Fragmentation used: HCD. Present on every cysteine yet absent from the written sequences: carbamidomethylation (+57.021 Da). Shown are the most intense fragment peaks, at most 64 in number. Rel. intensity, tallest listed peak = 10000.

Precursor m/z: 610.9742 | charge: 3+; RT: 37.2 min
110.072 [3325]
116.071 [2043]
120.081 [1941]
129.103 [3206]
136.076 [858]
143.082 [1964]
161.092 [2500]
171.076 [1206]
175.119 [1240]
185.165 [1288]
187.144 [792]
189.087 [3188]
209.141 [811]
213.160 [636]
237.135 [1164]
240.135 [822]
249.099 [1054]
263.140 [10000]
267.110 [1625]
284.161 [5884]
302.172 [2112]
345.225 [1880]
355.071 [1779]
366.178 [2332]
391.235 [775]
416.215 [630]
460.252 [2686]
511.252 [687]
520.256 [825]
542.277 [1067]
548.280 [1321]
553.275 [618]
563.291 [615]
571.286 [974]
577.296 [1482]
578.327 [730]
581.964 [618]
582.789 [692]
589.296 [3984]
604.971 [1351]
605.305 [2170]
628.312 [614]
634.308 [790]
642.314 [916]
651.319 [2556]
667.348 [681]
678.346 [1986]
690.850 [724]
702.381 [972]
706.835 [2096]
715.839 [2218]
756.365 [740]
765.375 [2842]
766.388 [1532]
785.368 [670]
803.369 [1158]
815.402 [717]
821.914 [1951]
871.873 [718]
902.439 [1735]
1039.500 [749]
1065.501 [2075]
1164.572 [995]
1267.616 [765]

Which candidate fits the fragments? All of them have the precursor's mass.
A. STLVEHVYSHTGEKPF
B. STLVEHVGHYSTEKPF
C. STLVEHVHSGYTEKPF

A, sequence STLVEHVYSHTGEKPF. Matched ions (b and y): 16 for A, 12 for B and 12 for C.

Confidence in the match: 99%
Matched peaks:
110.07 → imm. H
120.08 → imm. F
136.08 → imm. Y
161.09 → a2
171.08 → b2-H2O
185.17 → LV-CO internal
189.09 → b2
209.14 → HV-CO internal
213.16 → LV internal
237.14 → HV internal
249.10 → EH-H2O internal
263.14 → y2
267.11 → EH internal
284.16 → b3-H2O
302.17 → b3
366.18 → VEH internal
391.24 → y3
416.22 → TGEK internal
548.28 → y14(3+)
577.30 → y5
581.96 → y15(3+)
582.79 → y10(2+)
604.97 → precursor-H2O(3+)
605.31 → precursor-H2O(3+) M+1
642.31 → y11-H2O(2+)
651.32 → y11(2+)
667.35 → b6
678.35 → y6
706.84 → y12-H2O(2+)
715.84 → y12(2+)
756.37 → y13-H2O(2+)
765.38 → y13(2+)
815.40 → y7
821.91 → y14(2+)
902.44 → y8
1065.50 → y9
1164.57 → y10